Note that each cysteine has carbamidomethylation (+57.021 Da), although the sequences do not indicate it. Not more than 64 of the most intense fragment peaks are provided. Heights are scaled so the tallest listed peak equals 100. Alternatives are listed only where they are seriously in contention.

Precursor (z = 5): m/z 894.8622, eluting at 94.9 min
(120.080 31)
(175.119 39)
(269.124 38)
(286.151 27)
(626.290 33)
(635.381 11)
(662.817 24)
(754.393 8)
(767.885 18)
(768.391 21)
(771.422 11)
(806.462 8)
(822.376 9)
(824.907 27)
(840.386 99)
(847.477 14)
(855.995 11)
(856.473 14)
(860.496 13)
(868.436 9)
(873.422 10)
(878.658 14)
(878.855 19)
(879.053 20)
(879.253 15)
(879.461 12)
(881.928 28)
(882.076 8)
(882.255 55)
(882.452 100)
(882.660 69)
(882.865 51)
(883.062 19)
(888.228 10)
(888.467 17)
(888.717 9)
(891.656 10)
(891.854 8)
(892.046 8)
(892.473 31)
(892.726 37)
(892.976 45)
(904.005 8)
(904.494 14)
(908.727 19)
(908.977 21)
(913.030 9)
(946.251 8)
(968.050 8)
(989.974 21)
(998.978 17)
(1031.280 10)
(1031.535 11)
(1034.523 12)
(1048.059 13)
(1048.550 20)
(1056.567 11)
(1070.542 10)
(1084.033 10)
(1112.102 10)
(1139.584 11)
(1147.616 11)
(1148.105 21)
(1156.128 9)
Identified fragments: 120.080 -> F immonium; 175.119 -> y1; 269.124 -> b2-NH3; 286.151 -> b2; 626.290 -> b5; 635.381 -> y10^2+; 662.817 -> b11^2+; 767.885 -> b13^2+; 768.391 -> b13^2+ iso1; 822.376 -> b7-H2O; 824.907 -> b14^2+; 840.386 -> b7; 860.496 -> y7; 873.422 -> b15-NH3^2+; 881.928 -> b15^2+; 989.974 -> b17-H2O^2+; 998.978 -> b17^2+; 1084.033 -> b19^2+
Best match: ERPQDVDQREAPLNNFSVAQCQLM[+15.9949]KTERPRPNTFIIR, highly likely, 90%
Mods: oxidation on M24 | Calculated monoisotopic mass: 4469.2445 Da | Bond coverage: 12 of 36 | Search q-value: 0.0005 | Observed mass: 4469.275 Da

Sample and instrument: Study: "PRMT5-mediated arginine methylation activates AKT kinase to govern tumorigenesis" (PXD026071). Sample from Homo sapiens. Proteins were digested with trypsin. MS/MS on Orbitrap Fusion Lumos, fragmentation by HCD.